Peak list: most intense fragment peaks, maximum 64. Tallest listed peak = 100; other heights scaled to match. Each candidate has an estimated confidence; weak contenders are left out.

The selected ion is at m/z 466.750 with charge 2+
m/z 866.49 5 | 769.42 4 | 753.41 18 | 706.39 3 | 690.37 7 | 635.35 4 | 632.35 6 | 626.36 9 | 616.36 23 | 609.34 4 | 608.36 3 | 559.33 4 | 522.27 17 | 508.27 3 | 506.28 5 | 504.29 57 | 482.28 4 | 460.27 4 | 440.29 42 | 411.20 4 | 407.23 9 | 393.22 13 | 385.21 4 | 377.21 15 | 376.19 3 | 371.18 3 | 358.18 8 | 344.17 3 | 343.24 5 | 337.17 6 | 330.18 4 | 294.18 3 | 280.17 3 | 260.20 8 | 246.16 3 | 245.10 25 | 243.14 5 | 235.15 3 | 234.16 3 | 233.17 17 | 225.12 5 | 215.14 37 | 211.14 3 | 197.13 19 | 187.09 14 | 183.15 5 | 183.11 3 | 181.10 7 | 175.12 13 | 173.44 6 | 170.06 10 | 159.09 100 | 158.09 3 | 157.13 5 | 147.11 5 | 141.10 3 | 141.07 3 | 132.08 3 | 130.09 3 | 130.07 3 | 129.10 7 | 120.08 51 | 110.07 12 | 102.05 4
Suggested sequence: ELWPM(+15.99)IK
Match confidence: 0.99
Mods: oxidation on M5
Elemental formula: C44H69N9O11S
Matched intensity: 47%
Bonds covered: 5 of 6
Observed mass: 931.485 Da
Residues the ladder does not order: E1-L2
Explained peaks: 102.05 -> a1, 129.10 -> y1-18, 130.09 -> y1-17, 147.11 -> y1, 159.09 -> Imm-W, 215.14 -> a2, 225.12 -> b2-18, 243.14 -> b2, 260.20 -> y2, 337.17 -> y5-17^2, 343.24 -> y3-64, 358.18 -> PM(+15.99)I internal, 407.23 -> y3, 411.20 -> b3-18, 440.29 -> y4-64, 504.29 -> y4, 626.36 -> y5-64, 690.37 -> y5

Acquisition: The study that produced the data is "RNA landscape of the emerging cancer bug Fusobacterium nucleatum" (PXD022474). The sample is from Fusobacterium nucleatum subsp. nucleatum ATCC 23726. Sample details: strain: ATCC 23726. The enzyme used for digestion was trypsin. Note that the data were acquired on Orbitrap Fusion with HCD fragmentation.